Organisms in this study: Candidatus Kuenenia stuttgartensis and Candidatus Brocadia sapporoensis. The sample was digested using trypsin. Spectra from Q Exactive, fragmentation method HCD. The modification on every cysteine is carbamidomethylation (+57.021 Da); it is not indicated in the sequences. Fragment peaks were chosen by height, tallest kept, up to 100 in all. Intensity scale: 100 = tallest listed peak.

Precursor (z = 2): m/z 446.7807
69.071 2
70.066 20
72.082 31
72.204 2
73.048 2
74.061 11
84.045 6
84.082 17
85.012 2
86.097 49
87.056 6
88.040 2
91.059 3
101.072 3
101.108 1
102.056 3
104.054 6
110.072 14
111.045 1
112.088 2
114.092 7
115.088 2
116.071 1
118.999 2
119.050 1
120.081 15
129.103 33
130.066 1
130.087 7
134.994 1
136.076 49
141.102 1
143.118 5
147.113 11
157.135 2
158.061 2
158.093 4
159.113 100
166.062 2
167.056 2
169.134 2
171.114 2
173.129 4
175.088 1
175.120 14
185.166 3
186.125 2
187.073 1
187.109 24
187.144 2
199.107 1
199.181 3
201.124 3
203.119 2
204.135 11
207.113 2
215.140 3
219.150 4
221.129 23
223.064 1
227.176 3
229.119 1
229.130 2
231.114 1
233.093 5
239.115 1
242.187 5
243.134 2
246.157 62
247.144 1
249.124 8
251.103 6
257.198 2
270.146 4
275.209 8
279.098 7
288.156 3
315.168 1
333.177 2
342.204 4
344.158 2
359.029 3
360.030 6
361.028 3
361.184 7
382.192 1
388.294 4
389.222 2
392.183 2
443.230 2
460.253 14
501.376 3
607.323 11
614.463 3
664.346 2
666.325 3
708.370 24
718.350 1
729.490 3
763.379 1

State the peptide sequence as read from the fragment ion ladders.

The precursor appears at m/z 446.7807 with charge 2+; its neutral mass is 891.547 Da.

Beginning at water plus a proton (19.018), read the y ions from the C-terminus:
y1 147.113: +128.095 = K
y2 275.209: +128.096 = K
y3 388.294: +113.085 = L/I
y4 501.376: +113.082 = L/I
y5 614.463: +113.087 = L/I
y6 729.490: +115.027 = D
End of the y ladder to MH+: 163.06 = Y

In the b series, reading runs from the N-terminus and begins at a proton (1.007):
b2 279.098: +278.091 = possibly D + Y, or F + M, or M + M(+15.99) (order not shown)
b3 392.183: +113.085 = L/I

Match = YDLIIKK, mass (calc.) = 891.543 Da. The mass differences alone cannot distinguish L from I.

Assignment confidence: almost certain
Peak identities:
86.097,imm L/I
136.076,imm Y
129.103,y1-H2O
84.082,imm K-NH3
147.113,y1
275.209,y2
130.087,y1-NH3
279.098,b2
251.103,a2
388.294,y3
729.490,y6
614.463,y5
501.376,y4
392.183,b3
257.198,y2-H2O
88.040,imm D
101.108,imm K